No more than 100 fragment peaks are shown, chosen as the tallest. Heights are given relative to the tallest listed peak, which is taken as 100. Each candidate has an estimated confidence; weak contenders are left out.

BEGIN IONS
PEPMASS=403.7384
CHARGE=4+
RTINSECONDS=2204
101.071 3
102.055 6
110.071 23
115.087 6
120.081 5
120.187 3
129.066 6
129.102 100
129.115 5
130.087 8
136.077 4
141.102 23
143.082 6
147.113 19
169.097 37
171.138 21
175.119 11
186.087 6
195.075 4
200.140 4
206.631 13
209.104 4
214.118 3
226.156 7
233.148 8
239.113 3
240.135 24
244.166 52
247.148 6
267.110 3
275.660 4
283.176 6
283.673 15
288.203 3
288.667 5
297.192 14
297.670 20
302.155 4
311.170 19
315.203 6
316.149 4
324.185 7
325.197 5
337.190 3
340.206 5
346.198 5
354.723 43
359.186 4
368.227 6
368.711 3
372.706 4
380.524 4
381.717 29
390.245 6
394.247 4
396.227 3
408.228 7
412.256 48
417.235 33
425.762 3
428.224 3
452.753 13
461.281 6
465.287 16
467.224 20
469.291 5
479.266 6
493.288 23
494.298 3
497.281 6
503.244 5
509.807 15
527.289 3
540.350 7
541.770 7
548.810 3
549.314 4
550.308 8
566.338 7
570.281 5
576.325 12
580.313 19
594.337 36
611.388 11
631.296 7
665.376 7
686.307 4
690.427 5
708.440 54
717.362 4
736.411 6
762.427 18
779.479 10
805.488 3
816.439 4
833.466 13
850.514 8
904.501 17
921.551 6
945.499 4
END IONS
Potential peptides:
1. PARPATPAAAPAKPAPK 0.99
Modifications: none
Theoretical neutral mass: 1610.9257 Da
Intensity explained: 72%
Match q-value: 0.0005
Source protein: Conserved hypothetical exported protein (RL3581, Q1MDA7)
Location: 549-565
Measured neutral mass: 1610.924 Da
Residues whose order the peaks leave open: P1-A2, P4-A5
Annotated peaks:
* 147.113 = y1
* 244.166 = y2
* 315.203 = y3
* 412.256 = y4
* 206.631 = y4^2
* 540.350 = y5
* 611.388 = y6
* 708.440 = y7
* 354.723 = y7^2
* 779.479 = y8
* 390.245 = y8^2
* 850.514 = y9
* 425.762 = y9^2
* 921.551 = y10
* 461.281 = y10^2
* 509.807 = y11^2
* 340.206 = y11^3
* 169.097 = b2
* 325.197 = b3
* 493.288 = b5
* 247.148 = b5^2
* 594.337 = b6
* 297.670 = b6^2
* 346.198 = b7^2
* 762.427 = b8
* 381.717 = b8^2
* 833.466 = b9
* 417.235 = b9^2
* 904.501 = b10
* 452.753 = b10^2
* 129.102 = y1-H2O
* 130.087 = y1-NH3
* 226.156 = y2-H2O
* 297.192 = y3-H2O
* 394.247 = y4-H2O
* 576.325 = b6-H2O
* 288.667 = b6-H2O^2
* 337.190 = b7-H2O^2
* 816.439 = b9-NH3
* 408.228 = b9-H2O^2
* 141.102 = a2
* 566.338 = a6
* 115.087 = int(AA-CO)
* 143.082 = int(AA)
* 200.140 = int(AK)
* 214.118 = int(AAA)
* 240.135 = int(PAA)
* 311.170 = int(PAAA)
* 368.227 = int(APAK)
* 129.115 = Imm-R

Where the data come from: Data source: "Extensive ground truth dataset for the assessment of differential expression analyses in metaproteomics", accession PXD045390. The digestion used trypsin. The instrument was Orbitrap Exploris 480, and the fragmentation method was HCD.